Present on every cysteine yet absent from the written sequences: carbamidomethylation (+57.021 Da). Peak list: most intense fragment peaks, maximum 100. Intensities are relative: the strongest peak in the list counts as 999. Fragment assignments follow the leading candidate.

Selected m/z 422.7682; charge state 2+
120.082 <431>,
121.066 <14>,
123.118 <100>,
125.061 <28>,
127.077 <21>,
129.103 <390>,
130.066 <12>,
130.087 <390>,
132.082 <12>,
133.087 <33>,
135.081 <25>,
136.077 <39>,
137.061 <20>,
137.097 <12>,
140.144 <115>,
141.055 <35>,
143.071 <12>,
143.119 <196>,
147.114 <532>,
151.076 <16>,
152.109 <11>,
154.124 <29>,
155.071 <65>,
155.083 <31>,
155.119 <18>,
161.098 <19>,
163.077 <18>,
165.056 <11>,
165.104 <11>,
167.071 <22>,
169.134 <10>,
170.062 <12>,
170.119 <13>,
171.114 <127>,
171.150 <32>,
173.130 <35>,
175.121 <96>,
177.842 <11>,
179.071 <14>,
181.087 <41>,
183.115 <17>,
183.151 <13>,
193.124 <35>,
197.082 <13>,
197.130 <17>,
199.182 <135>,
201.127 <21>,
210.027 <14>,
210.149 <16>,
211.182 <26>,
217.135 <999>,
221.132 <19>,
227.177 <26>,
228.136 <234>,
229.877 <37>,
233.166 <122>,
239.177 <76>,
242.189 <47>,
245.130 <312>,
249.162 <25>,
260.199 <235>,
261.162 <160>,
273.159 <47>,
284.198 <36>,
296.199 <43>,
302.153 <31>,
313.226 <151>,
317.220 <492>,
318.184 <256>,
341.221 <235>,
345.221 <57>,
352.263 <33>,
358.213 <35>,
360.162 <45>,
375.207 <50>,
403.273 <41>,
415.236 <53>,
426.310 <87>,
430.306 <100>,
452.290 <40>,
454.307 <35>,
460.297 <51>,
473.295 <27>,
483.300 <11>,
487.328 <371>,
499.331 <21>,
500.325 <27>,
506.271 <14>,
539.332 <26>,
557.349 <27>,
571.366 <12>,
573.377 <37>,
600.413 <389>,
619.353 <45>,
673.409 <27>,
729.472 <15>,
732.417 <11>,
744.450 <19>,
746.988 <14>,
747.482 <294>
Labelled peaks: 120.08 = immonium F, 129.10 = y1-H2O, 130.09 = y1-NH3, 143.12 = internal LG-CO, 147.11 = y1, 171.11 = internal LG, 217.14 = a2, 228.14 = internal GIG, 233.17 = internal FL-CO, 242.19 = y2-H2O, 245.13 = b2, 260.20 = y2, 261.16 = internal FL, 284.20 = internal LGI, 317.22 = y3, 318.18 = internal FLG, 341.22 = internal LGIG, 358.21 = b3, 415.24 = b4, 430.31 = y4, 487.33 = y5, 600.41 = y6, 747.48 = y7
Leading candidate: PFLGIGLK
Conf.: secure, 99%
Modified residues: none
Formula: C42H69N9O9
Monoisotopic mass: 843.5218 Da
Mass error: +0.0 ppm
Matched intensity: 72%
Source protein: Importin subunit beta-1 (KPNB1, Q14974)
Protein positions: 652-659
Protein's organism: Homo sapiens
Observed mass: 843.522 Da
Order taken from the database: none

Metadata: This one is from Homo sapiens. Experimental condition: strain: Jurkat clone E6-1; material: cells; medium: RPMI-1640 with 10% FBS. Enzyme: trypsin. These spectra were measured on Q Exactive. Charge deconvolution was applied to those fragments whose charge was readable.